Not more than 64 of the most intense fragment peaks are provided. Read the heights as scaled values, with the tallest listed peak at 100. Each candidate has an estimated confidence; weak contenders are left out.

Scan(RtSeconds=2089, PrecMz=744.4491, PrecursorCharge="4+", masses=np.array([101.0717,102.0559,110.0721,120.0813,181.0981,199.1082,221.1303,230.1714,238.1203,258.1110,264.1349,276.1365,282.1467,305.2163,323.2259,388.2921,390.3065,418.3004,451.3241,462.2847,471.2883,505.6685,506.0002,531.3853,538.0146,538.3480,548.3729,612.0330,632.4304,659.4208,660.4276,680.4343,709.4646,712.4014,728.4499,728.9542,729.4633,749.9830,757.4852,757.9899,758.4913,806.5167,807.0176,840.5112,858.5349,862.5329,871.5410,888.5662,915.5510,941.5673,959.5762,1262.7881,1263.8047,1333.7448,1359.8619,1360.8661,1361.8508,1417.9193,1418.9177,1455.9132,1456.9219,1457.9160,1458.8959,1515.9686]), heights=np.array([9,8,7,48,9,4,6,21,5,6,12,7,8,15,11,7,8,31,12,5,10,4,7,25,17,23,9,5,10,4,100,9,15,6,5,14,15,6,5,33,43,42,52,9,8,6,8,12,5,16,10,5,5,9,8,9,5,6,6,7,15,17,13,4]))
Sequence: (+304.21)-ILEPTTFQEPPPK(+304.21)PSRPK(+304.21) (confidence 0.99)
PTMs: a TMTpro tag on the N-terminus, a TMTpro tag on K13 and a TMTpro tag on K18; Chemical formula: C119[13C]21H227N27[15N]6O36; Calculated mass: 2973.7473 Da; Mass error: +6.7 ppm; Observed mass: 2973.767 Da; Order taken from the database: F7-E9, P12-K13, P14-R16
Assignments: Imm-Q = 101.0717, Imm-E = 102.0559, Imm-F = 120.0813, internal PT-H2O = 181.0981, internal PT = 199.1082, internal QE = 258.1110, internal FQ = 276.1365, whole tag = 305.2163, a(1) = 390.3065, b(1) = 418.3004, y(1) = 451.3241, b(2) = 531.3853, y(9)+++ = 538.0146, y(9)+++ isotope = 538.3480, y(2) = 548.3729, a(3) = 632.4304, b(3) = 660.4276, y(7)++ = 709.4646, b(4) = 757.4852, y(8)++ = 757.9899, y(8)++ isotope = 758.4913, y(9)++ = 806.5167, y(9)++ isotope = 807.0176, b(5)-H2O = 840.5112, b(5) = 858.5349, y(10)-NH3++ = 862.5329, y(5)-NH3 = 871.5410, y(5) = 888.5662, b(6)-H2O = 941.5673, b(6) = 959.5762, y(7) = 1417.9193, y(7) isotope = 1418.9177

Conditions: Sample origin: Mus musculus. Experimental condition: material: medial prefrontal cortex. Cleaved with trypsin. The spectra were recorded on Orbitrap Fusion Lumos.